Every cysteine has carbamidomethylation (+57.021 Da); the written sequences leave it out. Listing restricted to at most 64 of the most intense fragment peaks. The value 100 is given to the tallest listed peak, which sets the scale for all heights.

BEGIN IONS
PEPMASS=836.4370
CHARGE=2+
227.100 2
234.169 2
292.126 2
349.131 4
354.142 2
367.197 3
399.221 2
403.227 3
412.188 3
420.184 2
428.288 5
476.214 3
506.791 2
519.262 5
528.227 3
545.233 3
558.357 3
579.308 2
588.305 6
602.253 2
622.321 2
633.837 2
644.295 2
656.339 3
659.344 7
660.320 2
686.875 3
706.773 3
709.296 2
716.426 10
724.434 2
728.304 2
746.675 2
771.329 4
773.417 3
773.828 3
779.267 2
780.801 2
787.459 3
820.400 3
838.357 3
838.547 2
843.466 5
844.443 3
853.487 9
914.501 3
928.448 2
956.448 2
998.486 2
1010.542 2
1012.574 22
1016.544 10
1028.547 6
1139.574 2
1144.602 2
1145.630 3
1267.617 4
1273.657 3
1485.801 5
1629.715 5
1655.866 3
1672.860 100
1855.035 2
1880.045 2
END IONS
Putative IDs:
#1 GELVEQYHSLLVER	99%
Molecular formula: C74H118N20O24
Cleavages seen: 8 of 13
Measured neutral mass: 1670.859 Da
Stretches of unproven order: G1-E2, S9-L11, V12-R14
Peaks accounted for: 399.221 b4, 403.227 y3, 686.875 y11++, 716.426 y6, 853.487 y7, 928.448 a8, 956.448 b8, 1016.544 y8, 1144.602 y9, 1273.657 y10, 1485.801 y12

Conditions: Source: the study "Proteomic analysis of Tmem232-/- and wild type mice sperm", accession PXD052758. Sample source (organism): Mus musculus. Recorded for this sample: material: sperm from caudal epididymis; time: 8 weeks old; multiplexed genotypes: Tmem232 knockout and wild type. Proteins were digested with trypsin. What were the spectra measured on? timsTOF Pro. Multiply charged fragments may be listed at their singly charged m/z, since the data were charge-deconvoluted.